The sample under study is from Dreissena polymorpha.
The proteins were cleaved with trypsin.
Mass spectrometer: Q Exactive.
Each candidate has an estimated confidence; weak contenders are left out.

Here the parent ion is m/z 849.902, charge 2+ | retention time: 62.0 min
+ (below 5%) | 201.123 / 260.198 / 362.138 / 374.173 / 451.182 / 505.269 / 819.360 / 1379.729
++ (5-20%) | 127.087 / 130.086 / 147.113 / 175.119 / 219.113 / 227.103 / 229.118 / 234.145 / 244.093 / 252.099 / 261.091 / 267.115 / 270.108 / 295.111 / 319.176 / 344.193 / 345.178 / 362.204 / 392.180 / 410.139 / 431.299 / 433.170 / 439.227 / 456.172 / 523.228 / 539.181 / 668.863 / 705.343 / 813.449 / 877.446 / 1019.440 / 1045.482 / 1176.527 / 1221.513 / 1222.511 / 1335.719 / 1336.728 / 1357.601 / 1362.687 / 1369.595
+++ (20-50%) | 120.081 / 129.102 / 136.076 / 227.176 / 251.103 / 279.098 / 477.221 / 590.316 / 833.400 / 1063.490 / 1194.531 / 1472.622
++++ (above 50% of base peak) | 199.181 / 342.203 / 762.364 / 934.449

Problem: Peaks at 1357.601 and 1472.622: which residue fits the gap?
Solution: Peak-to-peak difference 115.021; matches aspartate (D), residue mass 115.027.

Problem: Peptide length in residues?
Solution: Residue count: 15.

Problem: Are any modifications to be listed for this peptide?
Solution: The answer is no.

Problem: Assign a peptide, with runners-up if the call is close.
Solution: LIDYMETAGDIDQSK
Conf.: very strong, 99%
Also possible: none

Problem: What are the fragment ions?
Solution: a2 = 199.181, b3 = 342.203, y9 = 934.449, y7 = 762.364, y10 = 1063.490, y8 = 833.400, y11 = 1194.531, b2 = 227.176, y5 = 590.316, y1-H2O = 129.102, y13 = 1472.622, imm. Y = 136.076, int(DY) = 279.098, int(DY-CO) = 251.103, y3-NH3 = 345.178, y3 = 362.204, int(DYM) = 410.139, y2 = 234.145, y12 = 1357.601, y10-H2O = 1045.482, y1 = 147.113, y3-H2O = 344.193, int(IDY) = 392.180, int(ME) = 261.091, int(ID) = 229.118, int(DQ) = 244.093, int(YM-CO) = 267.115, y6 = 705.343, int(DYME) = 539.181, y1-NH3 = 130.086, int(YM) = 295.111, y11-H2O = 1176.527, int(ID-CO) = 201.123, int(MET) = 362.138, b4 = 505.269

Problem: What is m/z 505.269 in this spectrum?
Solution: The peak at m/z 505.269 is b4: the first 4 residues (LIDY), charge 1+.